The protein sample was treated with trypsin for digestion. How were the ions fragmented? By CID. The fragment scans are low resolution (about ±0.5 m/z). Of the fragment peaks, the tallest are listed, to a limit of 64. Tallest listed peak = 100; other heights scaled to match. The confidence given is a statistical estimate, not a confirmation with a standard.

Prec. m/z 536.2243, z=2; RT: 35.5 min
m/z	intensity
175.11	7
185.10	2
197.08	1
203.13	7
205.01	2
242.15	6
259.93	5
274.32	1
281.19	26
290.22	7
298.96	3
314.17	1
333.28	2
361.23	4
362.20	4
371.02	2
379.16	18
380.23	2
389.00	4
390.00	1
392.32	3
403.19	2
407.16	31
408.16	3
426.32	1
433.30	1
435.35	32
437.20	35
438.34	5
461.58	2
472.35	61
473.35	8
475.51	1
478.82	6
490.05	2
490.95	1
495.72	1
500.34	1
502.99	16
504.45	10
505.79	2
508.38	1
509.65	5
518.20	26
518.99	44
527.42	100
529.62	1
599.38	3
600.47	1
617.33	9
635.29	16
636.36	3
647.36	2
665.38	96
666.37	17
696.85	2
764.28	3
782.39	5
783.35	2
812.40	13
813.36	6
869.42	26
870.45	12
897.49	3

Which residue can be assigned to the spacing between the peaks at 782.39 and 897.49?
A gap of 115.10 fits aspartate (D), residue mass 115.03.

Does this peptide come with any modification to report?
Yes, report oxidation on M7.

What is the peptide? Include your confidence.
DSGFEVM[+15.9949]DR (99%)

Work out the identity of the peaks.
b2-H2O at 185.10, b2 at 203.13, b3-H2O at 242.15, y2 at 290.22, a4 at 379.16, b4 at 407.16, b4 13C at 408.16, y7 2+ at 435.35, y3 at 437.20, y3 13C at 438.34, y8 2+ at 478.82, b5-H2O at 518.20, precursor-H2O 2+ at 527.42, b6-H2O at 617.33, b6 at 635.29, b6 13C at 636.36, y5-H2O at 647.36, y5 at 665.38, y5 13C at 666.37, b7-H2O at 764.28, b7 at 782.39, b7 13C at 783.35, y6 at 812.40, y6 13C at 813.36, y7 at 869.42, y7 13C at 870.45, b8 at 897.49

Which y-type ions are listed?
y2, y3, y5, y6, y7 and y8.

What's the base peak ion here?
m/z 527.42 = precursor-H2O 2+; the whole peptide after loss of water.

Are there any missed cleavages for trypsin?
It has none.

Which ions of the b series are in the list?
b2, b4, b6, b7 and b8.